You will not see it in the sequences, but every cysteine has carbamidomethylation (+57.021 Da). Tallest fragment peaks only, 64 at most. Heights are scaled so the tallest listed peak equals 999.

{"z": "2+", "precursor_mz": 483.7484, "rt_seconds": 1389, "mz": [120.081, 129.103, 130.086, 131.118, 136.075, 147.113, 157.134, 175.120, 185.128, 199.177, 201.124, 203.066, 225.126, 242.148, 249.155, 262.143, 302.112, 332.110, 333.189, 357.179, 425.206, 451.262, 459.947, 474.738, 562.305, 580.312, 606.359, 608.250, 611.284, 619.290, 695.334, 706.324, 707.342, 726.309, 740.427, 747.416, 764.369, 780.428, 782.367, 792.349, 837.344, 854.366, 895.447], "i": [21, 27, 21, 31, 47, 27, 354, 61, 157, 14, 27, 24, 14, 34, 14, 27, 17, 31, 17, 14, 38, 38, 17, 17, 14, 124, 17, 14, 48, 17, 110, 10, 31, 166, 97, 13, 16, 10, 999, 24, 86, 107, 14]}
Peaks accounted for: 175.120 [y1], 451.262 [y3], 580.312 [y4], 695.334 [y5], 782.367 [y6], 895.447 [y7], 185.128 [b2], 562.305 [y4-18], 157.134 [a2], 474.738 [prec-18(2+)], 201.124 [internal IS], 203.066 [internal SD], 332.110 [internal SDE], 136.075 [Y immonium]
Leading candidate: AISDEYLR
Match confidence: firm
Calculated mass: 965.4818 Da
Explained intensity: 67%
Backbone bonds with an ion: 6 of 7
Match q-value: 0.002
Protein match: DNA replication licensing factor MCM6 (LOC101514931, A0A1S2YFM0)
Position in protein: 69-76
Protein's organism: Cicer arietinum
Precursor neutral mass: 965.482 Da
Residues whose order the peaks leave open: Y6-L7

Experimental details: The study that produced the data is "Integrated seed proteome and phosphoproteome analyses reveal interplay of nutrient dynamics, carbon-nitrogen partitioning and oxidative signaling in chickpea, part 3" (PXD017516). The sample analysed here came from Cicer arietinum. The proteins were cleaved with trypsin. Which instrument? TripleTOF 6600.